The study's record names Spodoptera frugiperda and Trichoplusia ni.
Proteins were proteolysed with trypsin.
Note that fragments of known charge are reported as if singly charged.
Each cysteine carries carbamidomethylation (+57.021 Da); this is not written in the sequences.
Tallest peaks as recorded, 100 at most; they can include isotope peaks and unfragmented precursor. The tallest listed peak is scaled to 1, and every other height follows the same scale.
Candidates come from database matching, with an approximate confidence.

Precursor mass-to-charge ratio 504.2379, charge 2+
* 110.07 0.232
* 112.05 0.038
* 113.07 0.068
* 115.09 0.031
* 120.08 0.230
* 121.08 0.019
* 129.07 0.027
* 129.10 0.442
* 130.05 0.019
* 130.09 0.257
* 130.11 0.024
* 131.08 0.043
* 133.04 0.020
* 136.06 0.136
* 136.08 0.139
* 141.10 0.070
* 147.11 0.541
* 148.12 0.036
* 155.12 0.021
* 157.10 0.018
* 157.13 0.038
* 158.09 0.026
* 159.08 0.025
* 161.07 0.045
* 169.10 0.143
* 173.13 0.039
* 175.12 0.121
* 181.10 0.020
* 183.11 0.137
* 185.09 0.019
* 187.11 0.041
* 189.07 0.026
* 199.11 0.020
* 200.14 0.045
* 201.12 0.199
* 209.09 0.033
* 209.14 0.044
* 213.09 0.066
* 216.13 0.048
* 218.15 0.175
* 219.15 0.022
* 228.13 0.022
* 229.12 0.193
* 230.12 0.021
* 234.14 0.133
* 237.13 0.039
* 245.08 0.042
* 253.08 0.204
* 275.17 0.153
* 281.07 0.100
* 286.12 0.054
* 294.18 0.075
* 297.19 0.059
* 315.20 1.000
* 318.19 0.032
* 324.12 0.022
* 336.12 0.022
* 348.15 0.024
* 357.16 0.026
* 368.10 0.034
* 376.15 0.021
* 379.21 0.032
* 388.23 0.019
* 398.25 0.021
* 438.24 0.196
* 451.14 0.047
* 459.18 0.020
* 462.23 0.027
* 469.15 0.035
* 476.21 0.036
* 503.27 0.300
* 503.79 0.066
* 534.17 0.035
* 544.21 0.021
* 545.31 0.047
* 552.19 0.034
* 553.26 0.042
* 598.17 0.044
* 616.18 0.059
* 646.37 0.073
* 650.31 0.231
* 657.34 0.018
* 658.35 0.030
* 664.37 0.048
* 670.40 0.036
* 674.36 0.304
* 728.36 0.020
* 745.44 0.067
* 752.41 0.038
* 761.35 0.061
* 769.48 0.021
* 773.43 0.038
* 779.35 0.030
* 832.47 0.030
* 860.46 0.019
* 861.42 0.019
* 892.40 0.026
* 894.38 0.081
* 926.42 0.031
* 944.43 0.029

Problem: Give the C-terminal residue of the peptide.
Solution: Lysine, symbol K.

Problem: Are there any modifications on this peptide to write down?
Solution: No reportable modification.

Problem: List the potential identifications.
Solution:
#1 LDEPDYGAK: secure

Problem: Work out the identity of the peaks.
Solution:
129.10 y1-H2O
130.09 y1-NH3
130.11 y1-H2O 13C
136.08 immonium Y
147.11 y1
148.12 y1 13C
200.14 y2-H2O
201.12 a2
218.15 y2
219.15 y2 13C
229.12 b2
230.12 b2 13C
275.17 y3
336.12 internal-DYG
376.15 internal-PDY
438.24 y4
553.26 y5
650.31 y6
761.35 y7-H2O
779.35 y7
894.38 y8

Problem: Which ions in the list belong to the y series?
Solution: y1, y2, y3, y4, y5, y6, y7 and y8.